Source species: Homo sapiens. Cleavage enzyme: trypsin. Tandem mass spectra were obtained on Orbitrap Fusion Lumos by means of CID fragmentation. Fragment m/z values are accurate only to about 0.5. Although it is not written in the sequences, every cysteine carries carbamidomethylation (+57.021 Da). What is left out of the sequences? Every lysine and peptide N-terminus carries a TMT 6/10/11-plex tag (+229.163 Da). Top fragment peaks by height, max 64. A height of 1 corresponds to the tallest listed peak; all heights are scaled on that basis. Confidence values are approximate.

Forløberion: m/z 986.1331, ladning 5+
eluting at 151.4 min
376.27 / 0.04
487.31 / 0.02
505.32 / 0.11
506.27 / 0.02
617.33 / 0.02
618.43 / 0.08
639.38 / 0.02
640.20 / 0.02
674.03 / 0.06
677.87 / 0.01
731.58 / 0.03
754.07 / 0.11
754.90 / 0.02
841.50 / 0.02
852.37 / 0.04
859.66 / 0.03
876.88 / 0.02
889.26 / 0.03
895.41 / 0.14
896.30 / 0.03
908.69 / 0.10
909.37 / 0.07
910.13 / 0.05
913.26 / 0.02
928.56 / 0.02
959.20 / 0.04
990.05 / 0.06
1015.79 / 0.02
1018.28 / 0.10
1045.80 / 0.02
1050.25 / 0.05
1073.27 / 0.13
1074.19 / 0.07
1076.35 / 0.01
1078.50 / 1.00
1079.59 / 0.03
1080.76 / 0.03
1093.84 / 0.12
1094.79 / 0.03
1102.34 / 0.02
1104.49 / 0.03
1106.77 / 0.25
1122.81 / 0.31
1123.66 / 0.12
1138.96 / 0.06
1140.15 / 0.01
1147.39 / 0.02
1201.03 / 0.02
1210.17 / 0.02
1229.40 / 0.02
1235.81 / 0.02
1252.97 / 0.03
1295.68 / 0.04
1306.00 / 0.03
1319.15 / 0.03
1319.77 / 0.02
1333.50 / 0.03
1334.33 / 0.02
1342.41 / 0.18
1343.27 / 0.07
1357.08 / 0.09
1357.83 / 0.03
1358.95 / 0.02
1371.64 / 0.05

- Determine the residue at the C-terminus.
  K, that is, lysine.

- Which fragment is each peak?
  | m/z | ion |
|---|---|
| 376.27 | y1 |
| 505.32 | y2 |
| 506.27 | y2 iso1 |
| 618.43 | y3 |
| 674.03 | b11(2+) |
| 731.58 | y4 |
| 754.07 | b12(2+) |
| 859.66 | y5 |
| 895.41 | y20(3+) |
| 959.20 | b16(2+) |
| 1073.27 | b18(2+) |
| 1093.84 | y15(2+) |
| 1122.81 | b19(2+) |
| 1342.41 | y20(2+) |
| 1357.08 | b34(3+) |

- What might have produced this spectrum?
  GPDGELHANLLCPVDVLDVPEGTLPDKQSTEQAIQLLEK
Confidence: 98%

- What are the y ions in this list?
  y1, y2, y3, y4, y5, y15 and y20.

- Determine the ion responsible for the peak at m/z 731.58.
  That's y4 at m/z 731.58, in other words the last 4 residues (LLEK), charge 1+.

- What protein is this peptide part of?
  Iduronate 2-sulfatase (IDS, P22304), residues 173 to 211.